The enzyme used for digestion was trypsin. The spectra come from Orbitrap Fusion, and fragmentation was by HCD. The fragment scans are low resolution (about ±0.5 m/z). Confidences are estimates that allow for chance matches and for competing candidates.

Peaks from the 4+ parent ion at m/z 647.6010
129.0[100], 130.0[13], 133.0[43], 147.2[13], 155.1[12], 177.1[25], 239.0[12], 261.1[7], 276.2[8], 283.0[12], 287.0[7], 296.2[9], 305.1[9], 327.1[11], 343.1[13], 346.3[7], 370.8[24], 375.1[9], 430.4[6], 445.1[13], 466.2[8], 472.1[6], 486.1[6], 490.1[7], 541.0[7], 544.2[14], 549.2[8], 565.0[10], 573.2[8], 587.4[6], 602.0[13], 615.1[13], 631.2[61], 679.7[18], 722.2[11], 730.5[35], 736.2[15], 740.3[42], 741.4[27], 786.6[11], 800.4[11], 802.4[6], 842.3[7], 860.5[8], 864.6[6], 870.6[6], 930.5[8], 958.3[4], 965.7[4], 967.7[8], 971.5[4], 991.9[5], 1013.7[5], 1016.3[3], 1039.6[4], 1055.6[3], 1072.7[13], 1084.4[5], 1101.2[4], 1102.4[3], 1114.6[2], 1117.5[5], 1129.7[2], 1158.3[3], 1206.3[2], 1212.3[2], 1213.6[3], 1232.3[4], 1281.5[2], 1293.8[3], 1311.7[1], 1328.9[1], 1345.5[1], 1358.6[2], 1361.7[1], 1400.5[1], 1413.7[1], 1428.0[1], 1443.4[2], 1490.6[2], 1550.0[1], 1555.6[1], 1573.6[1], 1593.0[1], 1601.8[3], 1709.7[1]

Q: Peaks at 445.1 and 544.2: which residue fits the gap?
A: The gap is 99.1, which matches valine (V), residue mass 99.1.

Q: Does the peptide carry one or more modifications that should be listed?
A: None.

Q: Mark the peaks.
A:
y1-H2O 129.0
y1 147.2
y3 346.3
y7++ 370.8
y4 445.1
b4-H2O 472.1
b4 490.1
y5 544.2
y10++ 565.0
y12++ 679.7
y7-H2O or b12-NH3++ 722.2
b12++ 730.5
y13++ 736.2
y7 740.3
y20+++ or b13++ 786.6
y14++ 800.4
b7-H2O 842.3
b14++ 860.5
y15++ 864.6
b9 1117.5
b10-NH3 1213.6

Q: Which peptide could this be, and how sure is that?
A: DDKMKELQELNDLFKPVVVAQK
Estimated confidence: 99%

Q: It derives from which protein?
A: Zinc finger CCCH domain-containing protein 15 (zc3h15, Q6DD06), residues 73 to 94.

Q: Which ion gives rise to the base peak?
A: m/z 129.0 is assigned as y1-H2O, that is, the last residue (K), charge 1+ after loss of water.